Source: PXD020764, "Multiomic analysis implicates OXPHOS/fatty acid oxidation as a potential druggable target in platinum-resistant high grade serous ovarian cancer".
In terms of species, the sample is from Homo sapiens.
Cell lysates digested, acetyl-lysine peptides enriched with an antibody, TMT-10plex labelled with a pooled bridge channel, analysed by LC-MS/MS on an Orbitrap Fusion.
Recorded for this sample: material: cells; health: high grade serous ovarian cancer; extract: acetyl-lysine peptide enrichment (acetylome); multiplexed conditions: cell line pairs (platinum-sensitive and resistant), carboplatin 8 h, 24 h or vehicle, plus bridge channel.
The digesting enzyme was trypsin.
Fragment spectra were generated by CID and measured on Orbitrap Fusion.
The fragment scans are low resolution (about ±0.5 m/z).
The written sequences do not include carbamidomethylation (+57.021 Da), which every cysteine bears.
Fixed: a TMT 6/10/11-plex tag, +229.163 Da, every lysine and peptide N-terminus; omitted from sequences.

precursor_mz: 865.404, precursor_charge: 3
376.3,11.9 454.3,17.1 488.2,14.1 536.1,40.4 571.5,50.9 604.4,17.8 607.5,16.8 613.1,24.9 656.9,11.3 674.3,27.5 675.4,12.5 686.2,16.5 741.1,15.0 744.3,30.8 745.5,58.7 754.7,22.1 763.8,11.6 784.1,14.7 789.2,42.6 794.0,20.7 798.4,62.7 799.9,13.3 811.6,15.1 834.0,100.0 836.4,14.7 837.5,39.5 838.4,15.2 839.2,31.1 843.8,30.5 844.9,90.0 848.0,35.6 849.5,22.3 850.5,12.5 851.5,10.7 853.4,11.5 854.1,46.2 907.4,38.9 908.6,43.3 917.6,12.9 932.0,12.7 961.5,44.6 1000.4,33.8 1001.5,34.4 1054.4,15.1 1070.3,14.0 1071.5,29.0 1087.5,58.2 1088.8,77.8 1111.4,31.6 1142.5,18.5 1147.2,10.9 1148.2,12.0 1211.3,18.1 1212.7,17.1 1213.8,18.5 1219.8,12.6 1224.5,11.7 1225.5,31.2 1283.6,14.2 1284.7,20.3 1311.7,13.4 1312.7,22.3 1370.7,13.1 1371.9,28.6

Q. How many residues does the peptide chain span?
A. 19 residues long.

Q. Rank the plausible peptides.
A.
1. AWQEYYAAASHSYYWNAQR	0.99

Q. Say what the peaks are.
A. 844.9 = y14++, 798.4 = b12++, 745.5 = b11-H2O++, 1087.5 = y8, 837.5 = y6, 907.4 = b5, 1000.4 = y7, 1111.4 = b16++, 744.3 = b4, 674.3 = y5, 613.1 = y9++, 1212.7 = b8, 838.4 = y6 iso1, 1054.4 = y17++ or b15++, 1283.6 = b9, 488.2 = y4, 1311.7 = y10, 1370.7 = b10, 675.4 = y5 iso1, 1224.5 = y9

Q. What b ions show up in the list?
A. b4, b5, b8, b9, b10, b12 and b16.

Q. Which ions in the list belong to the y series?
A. y4, y5, y6, y7, y8, y9, y10 and y14.

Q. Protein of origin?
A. Probable ATP-dependent RNA helicase DDX20 (DDX20, Q9UHI6), residues 783 to 801.

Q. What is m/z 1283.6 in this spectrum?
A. The signal at m/z 1283.6 is annotated b9: the first 9 residues (AWQEYYAAA), charge 1+.